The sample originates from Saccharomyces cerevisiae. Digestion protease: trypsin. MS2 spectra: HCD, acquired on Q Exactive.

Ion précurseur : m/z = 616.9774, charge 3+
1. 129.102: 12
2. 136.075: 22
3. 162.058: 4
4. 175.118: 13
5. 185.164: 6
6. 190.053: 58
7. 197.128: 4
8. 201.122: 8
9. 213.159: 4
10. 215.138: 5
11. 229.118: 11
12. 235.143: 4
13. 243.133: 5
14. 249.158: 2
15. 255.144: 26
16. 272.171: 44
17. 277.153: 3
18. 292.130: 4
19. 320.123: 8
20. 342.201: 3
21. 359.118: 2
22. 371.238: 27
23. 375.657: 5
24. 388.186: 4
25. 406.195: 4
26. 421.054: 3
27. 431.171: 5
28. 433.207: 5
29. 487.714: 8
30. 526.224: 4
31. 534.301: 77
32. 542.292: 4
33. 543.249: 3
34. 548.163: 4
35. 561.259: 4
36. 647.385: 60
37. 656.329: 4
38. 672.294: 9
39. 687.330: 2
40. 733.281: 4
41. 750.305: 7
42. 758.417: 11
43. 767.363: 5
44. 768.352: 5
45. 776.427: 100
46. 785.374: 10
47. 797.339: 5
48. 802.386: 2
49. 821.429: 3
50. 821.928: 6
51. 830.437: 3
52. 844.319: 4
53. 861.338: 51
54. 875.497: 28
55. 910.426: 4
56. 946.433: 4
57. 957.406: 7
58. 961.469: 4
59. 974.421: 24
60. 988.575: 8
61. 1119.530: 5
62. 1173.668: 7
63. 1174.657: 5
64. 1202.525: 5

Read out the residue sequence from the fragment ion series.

Precursor m/z 616.9774 at 3+ works out to 1847.910 Da neutral mass.

y series, read from the C-terminus, beginning at water plus a proton (19.018):
y1 175.118: +156.100 = R
y2 272.171: +97.053 = P
y3 371.238: +99.067 = V
y4 534.301: +163.063 = Y
y5 647.385: +113.084 = L/I
y6 776.427: +129.042 = E
y7 875.497: +99.070 = V
y8 988.575: +113.078 = L/I
y10 1173.668: +185.093 = a gap that fits A + N, or G + Q (order open)
Taking the last y ion from MH+ leaves 675.25 = an open gap

In the b series, reading runs from the N-terminus and begins at a proton (1.007):
b1 190.053: +189.046 = M(+15.99) with the terminal +42.01
b 548.163: +358.110 = an open gap
b 733.281: +185.118 = a gap that fits G + K (order open)
b 861.338: +128.057 = Q
b 974.421: +113.083 = L/I
b 1202.525: +228.104 = a gap that fits D + L/I, or E + V, or M + P, or N + N (order open)

Joining the ladders at b 548.163 and y 1173.668: 128.09 = K
Joining the ladders at b 733.281 and y 1173.668: 57.02 = G

So far the sequence reads (ac)-M(ox)[358.110]KGQLVELYVPR, with masses in place of the unread parts. L = Leu or Ile.

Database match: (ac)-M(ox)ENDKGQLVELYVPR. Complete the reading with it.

END weighs 358.112, for the gap of 358.110.
Its calculated mass is 1847.909 Da, and the precursor gives 1847.910.

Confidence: 99%
Marked peaks:
776.43 → y6
534.30 → y4
647.39 → y5
190.05 → b1
861.34 → b7
272.17 → y2
875.50 → y7
371.24 → y3
255.14 → y2-NH3
974.42 → b8
136.08 → Y immonium
175.12 → y1
229.12 → int(VE)
758.42 → y6-H2O
487.71 → b8²⁺
988.58 → y8
201.12 → int(VE-CO)
1173.67 → y10
821.93 → y14-NH3²⁺
185.16 → int(LV-CO)
431.17 → b7²⁺
215.14 → int(EL-CO)
797.34 → b7-CH4SO
243.13 → int(EL)
1202.53 → b10
733.28 → b6
946.43 → a8
197.13 → int(VP)
910.43 → b8-CH4SO
406.20 → int(ELY)
548.16 → b4
162.06 → a1
844.32 → b7-NH3
213.16 → int(LV)
388.19 → int(ELY-H2O)
342.20 → int(LVE)
277.15 → int(LY)
830.44 → y14²⁺
821.43 → y14-H2O²⁺
249.16 → int(LY-CO)
359.12 → int(END)